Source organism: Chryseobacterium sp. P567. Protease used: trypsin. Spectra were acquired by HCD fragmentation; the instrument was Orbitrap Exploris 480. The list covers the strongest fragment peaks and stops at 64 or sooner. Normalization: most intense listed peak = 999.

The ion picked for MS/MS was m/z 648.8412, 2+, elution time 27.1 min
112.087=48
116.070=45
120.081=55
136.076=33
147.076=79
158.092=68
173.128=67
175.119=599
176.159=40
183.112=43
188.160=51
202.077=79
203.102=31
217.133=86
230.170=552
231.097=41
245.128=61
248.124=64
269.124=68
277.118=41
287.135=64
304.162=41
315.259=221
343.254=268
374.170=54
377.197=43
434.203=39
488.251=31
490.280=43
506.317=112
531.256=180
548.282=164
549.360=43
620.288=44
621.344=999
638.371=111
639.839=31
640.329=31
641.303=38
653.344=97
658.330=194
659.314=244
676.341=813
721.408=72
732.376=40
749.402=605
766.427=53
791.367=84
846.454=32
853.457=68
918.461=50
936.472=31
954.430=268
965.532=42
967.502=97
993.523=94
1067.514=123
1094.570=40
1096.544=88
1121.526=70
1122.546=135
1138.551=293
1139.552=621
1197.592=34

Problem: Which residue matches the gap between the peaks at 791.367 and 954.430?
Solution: gap=163.063; residue=tyrosine (Y); residue mass=163.063

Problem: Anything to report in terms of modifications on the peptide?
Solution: Yes. Modification list: a TMT 6/10/11-plex tag on the N-terminus.

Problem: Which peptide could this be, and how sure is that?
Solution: {"[+229.1629]-IYDQPFER": "99%"}

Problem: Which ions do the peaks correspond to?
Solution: 175.12 is y1 | 304.16 is y2 | 548.28 is y4 | 676.34 is y5 | 791.37 is y6 | 954.43 is y7 | 343.25 is b1 | 506.32 is b2 | 621.34 is b3 | 749.40 is b4 | 846.45 is b5 | 993.52 is b6 | 158.09 is y1-NH3 | 287.14 is y2-NH3 | 434.20 is y3-NH3 | 531.26 is y4-NH3 | 658.33 is y5-H2O | 659.31 is y5-NH3 | 732.38 is b4-NH3 | 315.26 is a1 | 721.41 is a4 | 965.53 is a6 | 639.84 is prec-H2O++ | 640.33 is prec-NH3++ | 217.13 is internal-PF-CO | 245.13 is internal-PF | 277.12 is internal-FE | 374.17 is internal-PFE | 112.09 is imm(R-NH3) | 120.08 is imm(F) | 136.08 is imm(Y) | 230.17 is whole tag

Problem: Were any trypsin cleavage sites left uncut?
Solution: None present.

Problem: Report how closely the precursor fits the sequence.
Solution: Using the theoretical m/z of 648.8429, one obtains an error of -2.7 ppm.

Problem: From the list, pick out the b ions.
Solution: b1, b2, b3, b4, b5 and b6.